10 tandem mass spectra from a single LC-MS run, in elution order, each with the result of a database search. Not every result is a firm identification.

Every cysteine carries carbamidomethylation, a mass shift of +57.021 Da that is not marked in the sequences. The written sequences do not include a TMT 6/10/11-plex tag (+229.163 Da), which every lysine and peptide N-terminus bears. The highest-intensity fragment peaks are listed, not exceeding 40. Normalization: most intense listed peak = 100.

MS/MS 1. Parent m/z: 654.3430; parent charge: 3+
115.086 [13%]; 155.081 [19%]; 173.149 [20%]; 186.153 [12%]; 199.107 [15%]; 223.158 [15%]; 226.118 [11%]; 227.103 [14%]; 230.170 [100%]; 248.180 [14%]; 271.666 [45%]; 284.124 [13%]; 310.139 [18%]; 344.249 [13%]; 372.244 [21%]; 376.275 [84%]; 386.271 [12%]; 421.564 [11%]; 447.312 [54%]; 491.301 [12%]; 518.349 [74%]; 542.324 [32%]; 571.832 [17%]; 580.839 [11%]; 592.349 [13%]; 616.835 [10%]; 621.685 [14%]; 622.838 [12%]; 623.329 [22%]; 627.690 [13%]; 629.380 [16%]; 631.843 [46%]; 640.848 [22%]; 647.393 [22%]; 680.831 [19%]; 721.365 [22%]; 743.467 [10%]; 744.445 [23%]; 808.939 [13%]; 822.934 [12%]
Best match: KSS(+79.97)LGNDETDK - moderate; KS(+79.97)SLGNDETDK - very low
These differ only in where the modification sits.
Protein's organism: Homo sapiens
Annotated peaks (top candidate):
ion	m/z
intact tag	230.17
b_3-H3PO4++	372.24
y_1+	376.28
y_2+	491.30
b_7-H3PO4++	571.83
y_3+	592.35
precursor-H3PO4+++	621.69
b_3-H3PO4+	743.47

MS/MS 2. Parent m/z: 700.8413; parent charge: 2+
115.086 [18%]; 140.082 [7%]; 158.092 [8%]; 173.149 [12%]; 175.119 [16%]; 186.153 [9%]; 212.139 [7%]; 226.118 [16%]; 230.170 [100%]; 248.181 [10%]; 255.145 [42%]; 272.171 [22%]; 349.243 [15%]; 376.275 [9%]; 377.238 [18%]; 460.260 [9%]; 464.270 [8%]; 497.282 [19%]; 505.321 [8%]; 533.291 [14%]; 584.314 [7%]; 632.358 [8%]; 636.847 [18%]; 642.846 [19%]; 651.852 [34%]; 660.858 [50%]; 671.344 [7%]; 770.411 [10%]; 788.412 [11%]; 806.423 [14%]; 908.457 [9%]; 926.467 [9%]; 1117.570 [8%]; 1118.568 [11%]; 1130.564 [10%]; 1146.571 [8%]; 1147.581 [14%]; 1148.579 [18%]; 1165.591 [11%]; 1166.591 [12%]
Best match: FSS(+79.97)VSSPQPR - very high
Protein's organism: Homo sapiens | Stretches of unproven order: P7-Q8
Annotated peaks:
ion	m/z
y_1-NH3+	158.09
y_1+	175.12
intact tag	230.17
y_2-NH3+	255.15
y_2+	272.17
a_1+	349.24
b_1+	377.24
b_2+	464.27
y_4+	497.28
b_3-H3PO4+	533.29
y_5+	584.31
b_4-H3PO4+	632.36
precursor-H3PO4++	651.85
y_6+	671.34
y_7+	770.41
b_6-H3PO4+	806.42
y_9-H3PO4+	926.47

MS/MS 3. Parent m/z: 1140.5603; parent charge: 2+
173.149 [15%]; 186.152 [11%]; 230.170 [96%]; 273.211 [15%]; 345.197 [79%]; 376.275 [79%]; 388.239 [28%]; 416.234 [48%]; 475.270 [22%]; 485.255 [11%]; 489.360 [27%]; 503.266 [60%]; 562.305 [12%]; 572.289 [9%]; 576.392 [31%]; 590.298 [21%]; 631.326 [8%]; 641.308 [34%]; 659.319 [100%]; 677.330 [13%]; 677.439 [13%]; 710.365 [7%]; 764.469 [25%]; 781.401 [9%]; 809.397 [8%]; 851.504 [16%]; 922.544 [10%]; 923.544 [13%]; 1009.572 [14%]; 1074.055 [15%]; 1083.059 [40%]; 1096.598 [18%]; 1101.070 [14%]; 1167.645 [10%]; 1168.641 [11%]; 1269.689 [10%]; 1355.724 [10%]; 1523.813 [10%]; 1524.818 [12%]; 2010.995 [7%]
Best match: DASSS(+79.97)PASTASSASSTSLK - high
Protein's organism: Homo sapiens | Stretches of unproven order: P6-A7, S8-T9
Annotated peaks:
ion	m/z
intact tag	230.17
b_1+	345.20
y_1+	376.28
a_2+	388.24
b_2+	416.23
a_3+	475.27
b_3-H2O+	485.26
y_2+	489.36
b_3+	503.27
a_4+	562.31
b_4-H2O+	572.29
y_3+	576.39
b_4+	590.30
b_5-H3PO4+	659.32
y_4+	677.44
y_5+	764.47
y_6+	851.50
y_7+	922.54
y_8+	1009.57
y_9+	1096.60
y_10+	1167.65
y_10+ isotope	1168.64
y_12+	1355.72
y_14+	1523.81
y_14+ isotope	1524.82

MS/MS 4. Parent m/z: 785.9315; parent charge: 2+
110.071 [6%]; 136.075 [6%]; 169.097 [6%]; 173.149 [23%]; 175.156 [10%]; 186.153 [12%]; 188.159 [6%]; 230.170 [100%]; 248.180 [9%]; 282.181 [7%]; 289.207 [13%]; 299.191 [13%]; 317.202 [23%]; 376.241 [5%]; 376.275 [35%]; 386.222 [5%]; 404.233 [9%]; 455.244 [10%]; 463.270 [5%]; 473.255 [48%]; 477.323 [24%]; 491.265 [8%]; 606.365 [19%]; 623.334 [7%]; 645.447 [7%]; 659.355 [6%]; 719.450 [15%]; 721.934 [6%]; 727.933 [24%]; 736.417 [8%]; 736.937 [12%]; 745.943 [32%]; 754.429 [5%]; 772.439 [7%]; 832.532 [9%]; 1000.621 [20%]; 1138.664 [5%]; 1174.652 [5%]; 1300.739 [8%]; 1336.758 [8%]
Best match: SSS(+79.97)PALIETK - very high
Protein's organism: Homo sapiens | Stretches of unproven order: P4-A5
Annotated peaks:
ion	m/z
PA internal	169.10
intact tag	230.17
PAL internal	282.18
a_1+	289.21
b_1+	317.20
a_2+	376.24
y_1+	376.28
b_2-H2O+	386.22
b_2+	404.23
b_3-H3PO4+	473.26
y_2+	477.32
y_3+	606.37
y_4+	719.45
precursor-H3PO4++	736.94
b_6-H3PO4+	754.43
y_5+	832.53
y_7+	1000.62

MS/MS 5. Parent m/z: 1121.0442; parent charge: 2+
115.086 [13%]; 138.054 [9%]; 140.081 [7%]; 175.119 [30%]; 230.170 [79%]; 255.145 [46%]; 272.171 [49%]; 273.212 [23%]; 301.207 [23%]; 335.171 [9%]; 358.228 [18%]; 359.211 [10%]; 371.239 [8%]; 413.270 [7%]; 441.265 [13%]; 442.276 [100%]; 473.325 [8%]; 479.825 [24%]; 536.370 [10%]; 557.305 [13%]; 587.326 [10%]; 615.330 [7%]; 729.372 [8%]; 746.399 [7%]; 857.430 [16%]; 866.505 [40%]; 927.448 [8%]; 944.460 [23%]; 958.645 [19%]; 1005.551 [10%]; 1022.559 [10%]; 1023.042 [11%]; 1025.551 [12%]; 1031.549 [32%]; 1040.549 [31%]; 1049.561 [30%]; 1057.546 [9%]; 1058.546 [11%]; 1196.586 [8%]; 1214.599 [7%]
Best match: AGM(+15.99)SSNQSISS(+79.97)PVLDAVPR - low; AGM(+15.99)S(+79.97)SNQSISSPVLDAVPR - very low; AGM(+15.99)SS(+79.97)NQSISSPVLDAVPR - very low; AGM(+15.99)SSNQSIS(+79.97)SPVLDAVPR - very low
These differ only in where the modification sits.
Protein's organism: Homo sapiens
Annotated peaks (top candidate):
ion	m/z
y_1+	175.12
intact tag	230.17
y_2-NH3+	255.15
y_2+	272.17
a_1+	273.21
b_1+	301.21
b_2+	358.23
y_3+	371.24
b_3-CH4SO+	441.27
y_4+	442.28
y_5+	557.31
b_5-CH4SO+	615.33
b_6-CH4SO+	729.37
b_7-CH4SO+	857.43
y_8+	866.51
b_8-CH4SO+	944.46
y_10-H3PO4+	1022.56
b_9-CH4SO+	1057.55
b_9-CH4SO+ isotope	1058.55

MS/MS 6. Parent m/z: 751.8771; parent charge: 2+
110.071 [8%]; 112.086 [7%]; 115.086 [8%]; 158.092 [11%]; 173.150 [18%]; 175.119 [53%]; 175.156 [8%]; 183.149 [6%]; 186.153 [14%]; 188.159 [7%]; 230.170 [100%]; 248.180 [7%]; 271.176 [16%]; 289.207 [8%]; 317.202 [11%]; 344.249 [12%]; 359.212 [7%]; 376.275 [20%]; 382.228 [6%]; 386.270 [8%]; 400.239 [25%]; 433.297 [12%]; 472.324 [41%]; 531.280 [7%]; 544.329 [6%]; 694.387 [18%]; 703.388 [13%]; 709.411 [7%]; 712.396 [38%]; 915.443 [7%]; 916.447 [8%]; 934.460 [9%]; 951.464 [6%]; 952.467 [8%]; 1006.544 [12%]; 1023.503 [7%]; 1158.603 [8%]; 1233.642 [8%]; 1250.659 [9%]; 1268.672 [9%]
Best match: ST(+79.97)MTVSDAILR - high; STMT(+79.97)VSDAILR - very low
These differ only in where the modification sits.
Protein's organism: Homo sapiens | Stretches of unproven order: T2-D7, A8-L10
Annotated peaks (top candidate):
ion	m/z
Imm-R-NH3	112.09
y_1-NH3+	158.09
y_1+	175.12
intact tag	230.17
y_2-NH3+	271.18
a_1+	289.21
b_1+	317.20
b_2-H3PO4+	400.24
y_4+	472.32
b_3-H3PO4+	531.28

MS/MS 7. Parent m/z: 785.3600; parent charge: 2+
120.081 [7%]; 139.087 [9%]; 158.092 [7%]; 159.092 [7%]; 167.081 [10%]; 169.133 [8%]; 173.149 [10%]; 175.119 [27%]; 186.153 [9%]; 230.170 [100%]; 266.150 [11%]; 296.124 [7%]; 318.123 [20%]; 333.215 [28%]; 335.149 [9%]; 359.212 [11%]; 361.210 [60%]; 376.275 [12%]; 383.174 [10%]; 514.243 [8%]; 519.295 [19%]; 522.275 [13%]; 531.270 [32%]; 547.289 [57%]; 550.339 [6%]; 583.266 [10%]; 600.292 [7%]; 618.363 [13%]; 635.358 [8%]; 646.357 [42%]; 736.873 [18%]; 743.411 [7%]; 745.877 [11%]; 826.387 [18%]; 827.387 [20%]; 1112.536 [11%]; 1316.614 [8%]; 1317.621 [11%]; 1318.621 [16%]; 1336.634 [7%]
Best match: MWVPES(+79.97)PVCR - very high
Protein's organism: Homo sapiens | Stretches of unproven order: E5-S6, P7-V8
Annotated peaks:
ion	m/z
y_1-NH3+	158.09
Imm-W	159.09
y_1+	175.12
intact tag	230.17
y_2-NH3+	318.12
a_1+	333.22
y_2+	335.15
b_1+	361.21
y_4-NH3+	514.24
a_2+	519.30
y_4+	531.27
b_2+	547.29
y_5-H3PO4+	600.29
a_3+	618.36
b_3+	646.36
b_4+	743.41
y_7-H3PO4+	826.39

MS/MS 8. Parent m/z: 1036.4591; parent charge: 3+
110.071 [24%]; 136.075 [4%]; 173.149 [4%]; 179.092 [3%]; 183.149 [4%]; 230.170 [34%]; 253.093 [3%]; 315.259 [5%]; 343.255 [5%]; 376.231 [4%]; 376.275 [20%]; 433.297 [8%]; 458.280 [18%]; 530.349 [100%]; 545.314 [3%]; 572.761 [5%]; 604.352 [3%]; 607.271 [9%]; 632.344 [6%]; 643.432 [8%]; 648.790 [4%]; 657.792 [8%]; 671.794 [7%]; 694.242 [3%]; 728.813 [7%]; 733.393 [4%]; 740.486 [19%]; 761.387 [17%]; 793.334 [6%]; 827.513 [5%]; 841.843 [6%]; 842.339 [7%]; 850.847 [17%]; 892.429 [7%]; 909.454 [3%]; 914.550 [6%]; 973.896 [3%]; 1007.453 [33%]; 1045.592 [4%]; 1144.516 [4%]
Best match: LDSSEMDHS(+79.97)ENEDYTMSSPLPGK - very high
Protein's organism: Homo sapiens | Stretches of unproven order: S9-T15
Annotated peaks:
ion	m/z
Imm-H	110.07
Imm-Y	136.08
intact tag	230.17
DH internal	253.09
a_1+	315.26
b_1+	343.26
y_1+	376.28
y_2+	433.30
b_2+	458.28
y_3+	530.35
b_3+	545.31
b_8++	572.76
a_4+	604.35
b_9-H3PO4++	607.27
b_4+	632.34
y_4+	643.43
b_10-H3PO4++	671.79
b_11-H3PO4++	728.81
a_5+	733.39
y_5+	740.49
b_5+	761.39
b_12-H3PO4++	793.33
y_6+	827.51
b_13-H3PO4++	850.85
b_6+	892.43
y_7+	914.55
b_7+	1007.45
y_8+	1045.59
b_8+	1144.52

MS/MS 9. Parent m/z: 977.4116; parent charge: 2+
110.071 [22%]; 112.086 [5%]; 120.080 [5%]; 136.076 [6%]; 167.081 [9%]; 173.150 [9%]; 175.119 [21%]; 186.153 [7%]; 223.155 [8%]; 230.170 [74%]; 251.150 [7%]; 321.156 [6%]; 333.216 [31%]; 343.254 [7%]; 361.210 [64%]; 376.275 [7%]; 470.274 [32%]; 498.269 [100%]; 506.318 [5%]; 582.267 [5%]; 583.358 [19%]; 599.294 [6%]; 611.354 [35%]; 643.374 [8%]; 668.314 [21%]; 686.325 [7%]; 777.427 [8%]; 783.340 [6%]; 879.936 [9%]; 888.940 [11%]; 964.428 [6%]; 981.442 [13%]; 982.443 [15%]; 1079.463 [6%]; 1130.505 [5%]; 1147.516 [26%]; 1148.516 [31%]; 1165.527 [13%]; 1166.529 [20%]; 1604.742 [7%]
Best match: MHLPS(+79.97)PTDS(+79.97)NFYR - high; MHLPS(+79.97)PT(+79.97)DSNFYR - very low
These differ only in where the modification sits.
Protein's organism: Homo sapiens | Stretches of unproven order: P4-S9, N10-Y12
Annotated peaks (top candidate):
ion	m/z
Imm-H	110.07
Imm-R-NH3	112.09
Imm-F	120.08
Imm-Y	136.08
y_1+	175.12
HL-CO internal	223.16
intact tag	230.17
HL internal	251.15
y_2-NH3+	321.16
a_1+	333.22
b_1+	361.21
a_2+	470.27
b_2+	498.27
y_4-NH3+	582.27
a_3+	583.36
y_4+	599.29
b_3+	611.35
y_5-H3PO4+	668.31
b_5-H3PO4+	777.43
y_6-H3PO4+	783.34
y_8-H3PO4+	981.44
y_8-H3PO4+ isotope	982.44

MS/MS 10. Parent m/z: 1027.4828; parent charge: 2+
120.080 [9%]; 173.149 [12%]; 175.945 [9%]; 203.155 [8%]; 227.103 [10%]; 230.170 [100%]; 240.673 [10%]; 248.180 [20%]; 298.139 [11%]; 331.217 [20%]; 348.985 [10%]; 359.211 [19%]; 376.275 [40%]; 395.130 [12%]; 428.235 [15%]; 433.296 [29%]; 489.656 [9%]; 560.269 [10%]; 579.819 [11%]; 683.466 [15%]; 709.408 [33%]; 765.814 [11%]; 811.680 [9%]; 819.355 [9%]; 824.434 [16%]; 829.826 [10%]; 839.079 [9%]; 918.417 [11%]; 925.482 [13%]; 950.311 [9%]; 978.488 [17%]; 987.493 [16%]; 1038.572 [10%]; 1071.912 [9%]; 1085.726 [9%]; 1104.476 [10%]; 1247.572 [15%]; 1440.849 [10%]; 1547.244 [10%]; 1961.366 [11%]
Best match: ES(+79.97)CGSSVLTDFEGK - moderate; ESCGS(+79.97)SVLTDFEGK - very low; ESCGSS(+79.97)VLTDFEGK - very low
These differ only in where the modification sits.
Protein's organism: Homo sapiens
Annotated peaks (top candidate):
ion	m/z
Imm-F	120.08
intact tag	230.17
a_1+	331.22
b_1+	359.21
y_1+	376.28
b_2-H3PO4+	428.24
y_2+	433.30
y_4+	709.41
b_6-H3PO4+	819.36
y_5+	824.43
b_7-H3PO4+	918.42
y_6+	925.48
precursor-H3PO4++	978.49
y_7+	1038.57
b_10-H3PO4+	1247.57

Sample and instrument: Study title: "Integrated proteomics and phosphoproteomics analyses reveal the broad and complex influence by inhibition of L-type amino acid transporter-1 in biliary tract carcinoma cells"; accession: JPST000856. Organism(s): Homo sapiens. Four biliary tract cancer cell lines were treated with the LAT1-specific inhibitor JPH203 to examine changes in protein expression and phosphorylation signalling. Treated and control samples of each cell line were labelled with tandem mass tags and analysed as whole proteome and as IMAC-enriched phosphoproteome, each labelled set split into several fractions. Digestion enzyme: trypsin. Mass spectrometer: Q Exactive.